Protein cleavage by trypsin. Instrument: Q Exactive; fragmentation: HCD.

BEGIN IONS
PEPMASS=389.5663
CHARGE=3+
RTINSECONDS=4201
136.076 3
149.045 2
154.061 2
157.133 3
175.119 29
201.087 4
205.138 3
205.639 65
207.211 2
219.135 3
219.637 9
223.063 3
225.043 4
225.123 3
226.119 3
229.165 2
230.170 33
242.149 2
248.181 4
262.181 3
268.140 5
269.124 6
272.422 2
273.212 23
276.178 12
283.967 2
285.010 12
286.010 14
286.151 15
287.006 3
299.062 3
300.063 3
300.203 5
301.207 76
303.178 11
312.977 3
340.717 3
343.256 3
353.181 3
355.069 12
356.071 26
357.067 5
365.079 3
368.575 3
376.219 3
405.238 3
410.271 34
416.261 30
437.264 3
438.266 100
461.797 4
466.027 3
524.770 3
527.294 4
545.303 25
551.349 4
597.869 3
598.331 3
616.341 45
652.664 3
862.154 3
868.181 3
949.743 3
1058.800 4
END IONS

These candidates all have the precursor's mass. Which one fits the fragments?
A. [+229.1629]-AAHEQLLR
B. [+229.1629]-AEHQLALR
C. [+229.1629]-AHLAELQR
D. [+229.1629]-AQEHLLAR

(C)

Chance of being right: 0.99
Ion assignments:
mz,ion
175.119,y1
201.087,internal AE
219.637,b2++
230.170,cleaved tag
242.149,internal LQ
273.212,a1
276.178,b3++
286.151,y2-NH3
301.207,b1
303.178,y2
376.219,b5++
410.271,a2
416.261,y3
438.266,b2
527.294,y4-H2O
545.303,y4
551.349,b3
598.331,y5-H2O
616.341,y5